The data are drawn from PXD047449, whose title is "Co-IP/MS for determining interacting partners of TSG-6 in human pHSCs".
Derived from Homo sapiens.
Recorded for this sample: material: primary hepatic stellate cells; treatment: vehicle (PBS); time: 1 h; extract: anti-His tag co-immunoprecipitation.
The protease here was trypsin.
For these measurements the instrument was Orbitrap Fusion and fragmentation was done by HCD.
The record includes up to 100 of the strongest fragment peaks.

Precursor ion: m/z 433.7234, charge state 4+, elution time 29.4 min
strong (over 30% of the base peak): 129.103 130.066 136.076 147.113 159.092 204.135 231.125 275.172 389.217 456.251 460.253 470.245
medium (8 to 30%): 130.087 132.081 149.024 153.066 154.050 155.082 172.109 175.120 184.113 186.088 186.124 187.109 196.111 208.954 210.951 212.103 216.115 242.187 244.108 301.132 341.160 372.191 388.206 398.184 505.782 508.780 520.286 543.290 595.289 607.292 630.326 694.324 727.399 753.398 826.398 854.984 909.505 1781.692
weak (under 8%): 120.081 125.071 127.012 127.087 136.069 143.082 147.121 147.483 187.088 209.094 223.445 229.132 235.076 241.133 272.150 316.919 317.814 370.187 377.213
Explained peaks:
b3+++ 127.087
y1-H2O 129.103
y1-NH3 130.087
Y immonium 136.076
y1 147.113
GP internal 155.082
W immonium 159.092
AN internal 186.088
y2-H2O 186.124
y2-NH3 187.109
y2 204.135
GPG internal 212.103
GW-CO internal 216.115
SM[Oxidation] internal 235.076
b2 242.187
GW internal 244.108
y3 275.172
HY internal 301.132
PGW internal 341.160
y4-NH3 372.191
b7++ 377.213
y4 389.217
GPGW internal 398.184
y5 460.253
b8++ 470.245
y6-CH4SO 543.290
y6 607.292
y7-CH4SO 630.326
y7 694.324
b7 753.398
Shortlist:
1. LKHYGPGWVSM[Oxidation]ANAGK 99%
Elemental formula: C78H118N22O21S
Theoretical neutral mass: 1730.8563 Da
Precursor error: +4.7 ppm
Bond coverage: 11 of 15
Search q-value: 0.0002
Species: Homo sapiens
Neutral mass: 1730.864 Da